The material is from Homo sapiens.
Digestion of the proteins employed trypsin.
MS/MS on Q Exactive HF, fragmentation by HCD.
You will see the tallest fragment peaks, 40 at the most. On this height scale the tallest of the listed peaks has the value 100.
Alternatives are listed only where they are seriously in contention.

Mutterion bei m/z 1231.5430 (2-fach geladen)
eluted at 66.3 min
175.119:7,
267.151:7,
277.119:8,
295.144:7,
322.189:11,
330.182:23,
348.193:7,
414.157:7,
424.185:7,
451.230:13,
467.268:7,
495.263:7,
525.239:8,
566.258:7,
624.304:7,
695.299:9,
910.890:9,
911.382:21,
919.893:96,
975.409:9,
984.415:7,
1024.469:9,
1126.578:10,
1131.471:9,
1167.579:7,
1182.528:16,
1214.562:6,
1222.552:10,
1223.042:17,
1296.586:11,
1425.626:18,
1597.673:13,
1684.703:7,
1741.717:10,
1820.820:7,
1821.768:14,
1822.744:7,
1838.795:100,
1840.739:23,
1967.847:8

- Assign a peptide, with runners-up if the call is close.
  VTFFEPGSGDENGTSNKEDEFR [confident]

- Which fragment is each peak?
  1838.795 y17+
919.893 y17++
330.182 b3-H2O+
911.382 y17-NH3++
1425.626 y12+
1223.042 precursor-NH3++
1182.528 y10+
1821.768 y17-NH3+
451.230 y3+
1597.673 y14+
1296.586 y11+
322.189 y2+
1741.717 y16+
975.409 y18-H2O++
910.890 y17-H2O++
695.299 y5+
1024.469 y8+
1131.471 y20++
277.119 FE internal
295.144 FF internal
566.258 y4+
267.151 FF-CO internal
175.119 y1+
1684.703 y15+
348.193 b3+
984.415 y18++
424.185 FFE internal
495.263 b4+
624.304 b5+
467.268 a4+

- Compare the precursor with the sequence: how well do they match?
  m/z (calc) = 1231.5408; error = +1.8 ppm.

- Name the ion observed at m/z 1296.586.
  The ion observed at m/z 1296.586 is y11+. It represents the last 11 residues (NGTSNKEDEFR), charge 1+.

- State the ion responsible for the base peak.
  The identity of the m/z 1838.795 peak is y17+: the last 17 residues (PGSGDENGTSNKEDEFR), charge 1+.

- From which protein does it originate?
  Double-stranded RNA-binding protein Staufen homolog 1 (STAU1, O95793), residues 383 to 404.